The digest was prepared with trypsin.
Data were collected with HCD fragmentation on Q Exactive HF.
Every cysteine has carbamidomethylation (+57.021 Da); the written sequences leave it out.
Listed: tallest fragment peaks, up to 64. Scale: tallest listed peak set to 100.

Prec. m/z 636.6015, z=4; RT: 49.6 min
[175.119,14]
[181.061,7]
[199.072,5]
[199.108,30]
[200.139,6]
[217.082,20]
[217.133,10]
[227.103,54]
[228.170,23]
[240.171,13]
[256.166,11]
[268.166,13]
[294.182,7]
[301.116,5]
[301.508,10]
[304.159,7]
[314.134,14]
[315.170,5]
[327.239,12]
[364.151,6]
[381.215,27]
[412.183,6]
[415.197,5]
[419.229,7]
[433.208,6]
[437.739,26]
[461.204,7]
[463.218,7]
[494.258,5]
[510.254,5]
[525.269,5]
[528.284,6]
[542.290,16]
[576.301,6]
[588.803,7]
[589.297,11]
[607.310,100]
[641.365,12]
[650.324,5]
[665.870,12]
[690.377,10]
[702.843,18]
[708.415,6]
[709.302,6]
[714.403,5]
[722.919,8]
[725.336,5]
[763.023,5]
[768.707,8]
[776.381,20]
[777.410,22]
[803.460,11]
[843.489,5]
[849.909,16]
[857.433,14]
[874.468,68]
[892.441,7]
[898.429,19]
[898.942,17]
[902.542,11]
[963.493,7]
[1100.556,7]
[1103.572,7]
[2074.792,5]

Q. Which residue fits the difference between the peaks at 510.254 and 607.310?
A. The distance between the peaks is 97.056, which fits the residue mass of proline (P), 97.053.

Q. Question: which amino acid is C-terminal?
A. Lysine (K).

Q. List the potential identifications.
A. VKVYEAIVKGENIPEPGIPESFK [firm, 99%]

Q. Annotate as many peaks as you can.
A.
199.072 ES-H2O internal
199.108 PE-CO internal
217.082 ES internal
227.103 PE internal
228.170 b2
268.166 PGI internal
294.182 y2
301.116 GEN internal
304.159 y5++
314.134 PES internal
327.239 b3
364.151 YEA internal
381.215 y3
437.739 y8++
461.204 PESF internal
463.218 VYEA internal
494.258 PEPGI internal
510.254 y4
589.297 y5-H2O
607.310 y5
665.870 b12++
690.377 b6
777.410 y7
803.460 b7
857.433 y8-NH3
874.468 y8
902.542 b8
1100.556 y10

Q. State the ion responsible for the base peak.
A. The peak at m/z 607.310 is assigned to y5, which represents the last 5 residues (PESFK), charge 1+.

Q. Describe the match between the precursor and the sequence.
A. The computed m/z is 636.5993; the error is therefore +3.4 ppm.